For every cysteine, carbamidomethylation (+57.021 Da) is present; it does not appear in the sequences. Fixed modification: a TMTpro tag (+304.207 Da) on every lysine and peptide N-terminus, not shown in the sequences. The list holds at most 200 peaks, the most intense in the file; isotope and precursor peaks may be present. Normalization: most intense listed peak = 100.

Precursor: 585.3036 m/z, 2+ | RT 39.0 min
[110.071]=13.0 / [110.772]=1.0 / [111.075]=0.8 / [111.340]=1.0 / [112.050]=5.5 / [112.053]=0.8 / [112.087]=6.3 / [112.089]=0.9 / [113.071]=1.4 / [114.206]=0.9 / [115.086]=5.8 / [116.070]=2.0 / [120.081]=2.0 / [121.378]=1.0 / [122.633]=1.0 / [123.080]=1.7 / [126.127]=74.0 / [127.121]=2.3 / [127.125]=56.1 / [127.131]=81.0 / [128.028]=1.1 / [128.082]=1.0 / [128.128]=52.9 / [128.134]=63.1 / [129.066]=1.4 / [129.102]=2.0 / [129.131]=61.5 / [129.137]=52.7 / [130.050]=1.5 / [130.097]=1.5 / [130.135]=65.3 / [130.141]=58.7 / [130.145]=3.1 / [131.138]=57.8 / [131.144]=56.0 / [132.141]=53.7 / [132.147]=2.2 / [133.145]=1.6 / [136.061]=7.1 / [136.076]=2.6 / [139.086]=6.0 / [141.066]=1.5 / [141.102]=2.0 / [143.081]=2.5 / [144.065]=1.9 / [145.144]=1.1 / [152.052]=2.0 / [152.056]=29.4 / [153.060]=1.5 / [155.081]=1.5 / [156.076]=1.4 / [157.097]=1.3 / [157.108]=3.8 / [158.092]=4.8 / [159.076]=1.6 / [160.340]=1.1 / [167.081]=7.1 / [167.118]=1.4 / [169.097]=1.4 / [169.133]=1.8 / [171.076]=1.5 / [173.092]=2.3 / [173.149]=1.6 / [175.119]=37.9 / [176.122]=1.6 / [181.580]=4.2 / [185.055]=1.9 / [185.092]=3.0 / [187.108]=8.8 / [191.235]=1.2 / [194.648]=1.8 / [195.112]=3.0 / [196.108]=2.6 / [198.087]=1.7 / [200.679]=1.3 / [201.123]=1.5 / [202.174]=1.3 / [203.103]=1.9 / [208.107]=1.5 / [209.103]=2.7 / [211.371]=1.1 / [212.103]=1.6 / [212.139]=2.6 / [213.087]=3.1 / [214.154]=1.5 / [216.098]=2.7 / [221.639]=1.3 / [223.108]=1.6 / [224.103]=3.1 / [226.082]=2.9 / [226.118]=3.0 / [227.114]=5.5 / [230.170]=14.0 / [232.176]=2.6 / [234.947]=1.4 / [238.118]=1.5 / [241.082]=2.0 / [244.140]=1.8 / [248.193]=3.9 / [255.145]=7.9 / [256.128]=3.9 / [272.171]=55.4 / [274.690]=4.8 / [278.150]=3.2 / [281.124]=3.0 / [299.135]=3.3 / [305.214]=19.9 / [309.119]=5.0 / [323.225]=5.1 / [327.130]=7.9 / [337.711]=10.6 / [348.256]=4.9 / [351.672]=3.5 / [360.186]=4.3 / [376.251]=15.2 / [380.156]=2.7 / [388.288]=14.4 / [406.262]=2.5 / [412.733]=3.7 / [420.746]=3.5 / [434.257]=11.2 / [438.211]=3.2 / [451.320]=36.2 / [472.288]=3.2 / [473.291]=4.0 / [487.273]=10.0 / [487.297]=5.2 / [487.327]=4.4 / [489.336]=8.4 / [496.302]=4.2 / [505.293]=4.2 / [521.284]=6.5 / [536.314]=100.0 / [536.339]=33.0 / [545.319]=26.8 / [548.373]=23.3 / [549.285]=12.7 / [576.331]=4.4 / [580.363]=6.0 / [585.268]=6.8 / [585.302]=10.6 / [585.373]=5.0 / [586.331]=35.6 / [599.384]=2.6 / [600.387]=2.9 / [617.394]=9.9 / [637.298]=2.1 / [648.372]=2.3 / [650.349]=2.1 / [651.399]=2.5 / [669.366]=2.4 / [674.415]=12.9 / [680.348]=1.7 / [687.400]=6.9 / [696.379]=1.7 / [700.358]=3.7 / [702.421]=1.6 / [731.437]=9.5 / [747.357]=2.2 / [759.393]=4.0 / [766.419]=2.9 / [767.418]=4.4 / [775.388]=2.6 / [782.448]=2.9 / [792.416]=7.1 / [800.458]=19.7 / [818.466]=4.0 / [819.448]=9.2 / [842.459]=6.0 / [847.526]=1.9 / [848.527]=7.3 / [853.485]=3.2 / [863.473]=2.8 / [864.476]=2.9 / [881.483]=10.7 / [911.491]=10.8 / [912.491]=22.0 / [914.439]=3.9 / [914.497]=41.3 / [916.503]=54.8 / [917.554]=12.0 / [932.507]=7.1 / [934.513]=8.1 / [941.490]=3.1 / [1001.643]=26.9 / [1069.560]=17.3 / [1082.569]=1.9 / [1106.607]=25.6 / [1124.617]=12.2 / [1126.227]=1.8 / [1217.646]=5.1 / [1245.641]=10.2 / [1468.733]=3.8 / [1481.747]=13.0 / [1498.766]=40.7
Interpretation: ALQNS(ph)PR, firm, 99%
Modified residues: phosphorylation on S5; Elemental formula: C40[13C]7H82N13[15N]2O17P; Backbone bonds with an ion: 6 of 6; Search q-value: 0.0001; Source protein: Transcriptional regulator ERG (Erg, P81270); Residues: 218-224; Protein's organism: Mus musculus; Precursor neutral mass: 1168.593 Da; Residues whose order the peaks leave open: none
Fragment matches: imm(R-NH3) 112.087, reporter ion 126.127, reporter ion 127.121, reporter ion 127.125, reporter ion 127.131, reporter ion 128.128, reporter ion 128.134, reporter ion 129.131, reporter ion 129.137, reporter ion 130.135, reporter ion 130.141, reporter ion 130.145, reporter ion 131.138, reporter ion 131.144, reporter ion 132.141, reporter ion 132.147, reporter ion 133.145, y1-H2O 157.108, y1-NH3 158.092, y1 175.119, y1 M+1 176.122, y2-NH3 255.145, y2 272.171, intact tag 305.214, a1 348.256, b1 376.251, b2 489.336, prec-H3PO4++ 536.314, prec++ 585.302, b3-H2O 599.384, b3 617.394, y6-H3PO4 696.379, b4 731.437, b5-H3PO4 800.458

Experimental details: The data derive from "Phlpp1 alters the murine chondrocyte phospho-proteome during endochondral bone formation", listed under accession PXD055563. Species: Mus musculus. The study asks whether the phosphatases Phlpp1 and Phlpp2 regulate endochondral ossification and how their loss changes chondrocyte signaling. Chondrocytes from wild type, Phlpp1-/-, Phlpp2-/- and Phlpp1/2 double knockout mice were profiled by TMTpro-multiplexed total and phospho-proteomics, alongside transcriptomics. The sample: material: chondrocytes; extract: phosphopeptide enriched (Fe-NTA); fraction: 05. The digestion used trypsin. MS used: Orbitrap Fusion Lumos.